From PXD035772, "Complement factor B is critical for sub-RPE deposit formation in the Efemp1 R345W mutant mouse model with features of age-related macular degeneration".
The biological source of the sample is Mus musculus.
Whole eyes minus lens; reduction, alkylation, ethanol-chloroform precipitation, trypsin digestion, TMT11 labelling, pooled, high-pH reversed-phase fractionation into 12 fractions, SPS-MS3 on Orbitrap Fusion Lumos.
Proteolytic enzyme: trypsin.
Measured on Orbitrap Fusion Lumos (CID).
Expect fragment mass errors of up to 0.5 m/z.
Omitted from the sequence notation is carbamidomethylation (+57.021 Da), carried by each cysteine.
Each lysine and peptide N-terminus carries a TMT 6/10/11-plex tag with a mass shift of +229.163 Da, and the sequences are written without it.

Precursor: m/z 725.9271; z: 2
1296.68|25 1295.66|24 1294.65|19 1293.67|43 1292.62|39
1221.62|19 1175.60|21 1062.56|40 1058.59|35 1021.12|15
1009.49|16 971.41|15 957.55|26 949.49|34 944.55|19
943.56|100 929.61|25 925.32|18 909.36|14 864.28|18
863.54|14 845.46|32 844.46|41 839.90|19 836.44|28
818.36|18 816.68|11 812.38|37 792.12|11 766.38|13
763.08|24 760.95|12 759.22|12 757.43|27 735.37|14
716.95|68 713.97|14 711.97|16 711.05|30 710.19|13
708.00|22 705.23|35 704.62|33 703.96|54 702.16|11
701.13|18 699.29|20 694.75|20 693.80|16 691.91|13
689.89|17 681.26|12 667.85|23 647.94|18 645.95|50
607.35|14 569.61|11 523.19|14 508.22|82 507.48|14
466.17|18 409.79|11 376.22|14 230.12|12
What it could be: {"YDVQTLLLTR": "near certain"}
PTMs: only the fixed ones; Chemical formula: C63[13C]4H112N15[15N]O19; Calculated mass: 1449.8394 Da; Precursor error: +0.2 ppm; Bond coverage: 8 of 9; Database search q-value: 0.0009; Source protein: Sterile alpha motif domain-containing protein 9-like (Samd9l, Q69Z37); Precursor neutral mass: 1449.840 Da; Stretches of unproven order: T9-R10
Annotation:
1296.68|25[unknown] 1295.66|24[unknown] 1294.65|19[unknown] 1293.67|43[unknown] 1292.62|39[unknown]
1221.62|19[unknown] 1175.60|21[b8] 1062.56|40[b7] 1058.59|35[y9] 1021.12|15[unknown]
1009.49|16[unknown] 971.41|15[unknown] 957.55|26[unknown] 949.49|34[b6] 944.55|19[y8 M+1]
943.56|100[y8] 929.61|25[unknown] 925.32|18[unknown] 909.36|14[unknown] 864.28|18[unknown]
863.54|14[unknown] 845.46|32[unknown] 844.46|41[y7] 839.90|19[unknown] 836.44|28[b5]
818.36|18[b5-H2O] 816.68|11[unknown] 812.38|37[unknown] 792.12|11[unknown] 766.38|13[unknown]
763.08|24[unknown] 760.95|12[unknown] 759.22|12[unknown] 757.43|27[unknown] 735.37|14[b4]
716.95|68[parent-H2O++] 713.97|14[unknown] 711.97|16[unknown] 711.05|30[unknown] 710.19|13[unknown]
708.00|22[unknown] 705.23|35[unknown] 704.62|33[unknown] 703.96|54[unknown] 702.16|11[unknown]
701.13|18[unknown] 699.29|20[unknown] 694.75|20[unknown] 693.80|16[unknown] 691.91|13[unknown]
689.89|17[unknown] 681.26|12[unknown] 667.85|23[unknown] 647.94|18[unknown] 645.95|50[unknown]
607.35|14[b3] 569.61|11[unknown] 523.19|14[unknown] 508.22|82[b2] 507.48|14[unknown]
466.17|18[unknown] 409.79|11[unknown] 376.22|14[unknown] 230.12|12[unknown]